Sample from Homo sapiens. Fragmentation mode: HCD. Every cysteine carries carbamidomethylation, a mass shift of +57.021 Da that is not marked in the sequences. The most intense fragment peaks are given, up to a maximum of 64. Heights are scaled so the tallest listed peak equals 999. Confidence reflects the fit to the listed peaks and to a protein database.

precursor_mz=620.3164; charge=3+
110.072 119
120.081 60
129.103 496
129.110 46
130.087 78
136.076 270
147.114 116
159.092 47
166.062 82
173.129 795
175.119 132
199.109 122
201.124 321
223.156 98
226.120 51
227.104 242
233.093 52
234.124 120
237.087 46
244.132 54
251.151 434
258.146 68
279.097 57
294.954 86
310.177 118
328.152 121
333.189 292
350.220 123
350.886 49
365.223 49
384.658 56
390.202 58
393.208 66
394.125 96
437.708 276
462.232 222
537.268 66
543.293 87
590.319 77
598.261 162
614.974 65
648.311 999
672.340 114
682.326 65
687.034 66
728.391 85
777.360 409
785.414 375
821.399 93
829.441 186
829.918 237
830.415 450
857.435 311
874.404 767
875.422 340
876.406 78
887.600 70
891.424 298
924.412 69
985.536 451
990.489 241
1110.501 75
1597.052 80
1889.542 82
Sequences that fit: {"SLLEREEKPEWETGR": 0.99}
Elemental formula: C80H127N23O28; Calculated mass: 1857.9221 Da; Precursor mass error: +2.8 ppm; Intensity explained: 55%; Protein: Lebercilin (LCA5, Q86VQ0); Residues: 426-440; Neutral mass: 1857.927 Da
Assignments: 159.092 immonium W; 173.129 a2; 175.119 y1; 199.109 int PE-CO; 201.124 b2; 227.104 int PE; 258.146 int EK; 333.189 y3; 437.708 y7 2+; 462.232 y4; 543.293 int REEK; 648.311 y5; 728.391 b6; 777.360 y6; 821.399 y13-NH3 2+; 829.441 a7; 829.918 y13 2+; 830.415 y13 2+ isotope; 857.435 b7; 874.404 y7; 985.536 b8